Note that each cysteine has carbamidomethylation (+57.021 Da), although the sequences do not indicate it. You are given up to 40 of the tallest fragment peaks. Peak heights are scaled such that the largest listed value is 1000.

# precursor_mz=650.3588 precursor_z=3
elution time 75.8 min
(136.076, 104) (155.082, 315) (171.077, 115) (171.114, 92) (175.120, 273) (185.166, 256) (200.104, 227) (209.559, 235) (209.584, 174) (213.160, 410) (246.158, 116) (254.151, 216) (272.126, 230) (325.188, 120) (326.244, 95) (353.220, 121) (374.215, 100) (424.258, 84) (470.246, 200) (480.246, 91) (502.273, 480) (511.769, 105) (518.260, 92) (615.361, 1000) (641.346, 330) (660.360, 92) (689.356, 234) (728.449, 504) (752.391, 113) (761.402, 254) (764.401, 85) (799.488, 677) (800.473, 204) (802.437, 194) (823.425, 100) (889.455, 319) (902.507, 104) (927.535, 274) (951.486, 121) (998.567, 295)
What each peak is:
- y1, 175.120
- y2, 246.158
- y3, 374.215
- y4, 502.273
- y5, 615.361
- y6, 728.449
- y7, 799.488
- y8, 927.535
- y9, 998.567
- b2, 155.082
- b3, 254.151
- b4, 353.220
- b5, 424.258
- b8, 752.391
- b9, 823.425
- b10, 951.486
- int VA, 171.114
- int AQ, 200.104
Ranked matches:
* GPVVAAQEAQAQAILQQAR (prob. 0.99)
Chemical formula: C83H141N27O27
Theoretical neutral mass: 1948.0490 Da
Mass error: +2.8 ppm
Matched intensity: 56%
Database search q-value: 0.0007
Measured neutral mass: 1948.055 Da
Residues the ladder does not order: G1-P2, A6-E8

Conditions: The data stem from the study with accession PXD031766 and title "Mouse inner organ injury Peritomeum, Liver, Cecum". organism=Mus musculus. The study asks how internal organs heal injuries, tracing preexisting extracellular matrix labeled with NHS-biotin (EZ-LINK) on the mesothelial surface of peritoneum, liver and cecum. Twenty-four hours after injury at a site distant from the label, labeled matrix from the original patch and from the wound was pulled down and analysed by proteomics to compare organ-specific matrix composition. The sample: strain: C57BL/6J; genotype: wild type; material: peritoneum; site: original labeled patch; treatment: surface matrix labeling with NHS-biotin and distant injury; time: 24 hours post injury; extract: streptavidin pulldown of biotin-labeled matrix. The digest was prepared with trypsin. Instrument: Q Exactive HF; fragmentation: HCD.